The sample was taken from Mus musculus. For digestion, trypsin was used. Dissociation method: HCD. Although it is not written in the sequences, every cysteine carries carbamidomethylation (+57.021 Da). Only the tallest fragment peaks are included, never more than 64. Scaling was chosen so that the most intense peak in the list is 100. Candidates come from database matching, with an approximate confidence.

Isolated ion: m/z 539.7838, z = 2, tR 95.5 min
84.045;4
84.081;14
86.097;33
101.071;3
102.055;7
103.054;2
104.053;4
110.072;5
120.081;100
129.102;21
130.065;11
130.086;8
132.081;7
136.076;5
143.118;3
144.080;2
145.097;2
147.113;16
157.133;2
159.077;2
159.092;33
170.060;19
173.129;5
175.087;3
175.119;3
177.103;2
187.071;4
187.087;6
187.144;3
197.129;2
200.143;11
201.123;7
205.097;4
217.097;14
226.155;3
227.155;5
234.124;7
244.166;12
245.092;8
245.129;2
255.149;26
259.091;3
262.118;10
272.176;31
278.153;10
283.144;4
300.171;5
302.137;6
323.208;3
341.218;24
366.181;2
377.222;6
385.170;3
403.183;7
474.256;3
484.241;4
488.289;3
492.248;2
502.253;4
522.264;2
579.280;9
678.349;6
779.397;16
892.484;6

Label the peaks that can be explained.
84.081 [imm K-NH3] | 86.097 [imm L/I] | 104.053 [imm M] | 129.102 [y1-H2O+] | 130.086 [y1-NH3+] | 147.113 [y1+] | 159.092 [imm W] | 272.176 [a2+] | 278.153 [y2+] | 300.171 [b2+] | 302.137 [internal VSD] | 377.222 [y3+] | 403.183 [internal TVSD] | 492.248 [y4+] | 579.280 [y5+] | 678.349 [y6+] | 779.397 [y7+] | 892.484 [y8+]

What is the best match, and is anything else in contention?
WLTVSDVMK
Probability: 0.99
Next best: -

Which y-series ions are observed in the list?
y1, y2, y3, y4, y5, y6, y7 and y8.

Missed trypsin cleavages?
None present.

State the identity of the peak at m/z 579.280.
Peak at m/z 579.280, assigned y5+: the last 5 residues (SDVMK), charge 1+.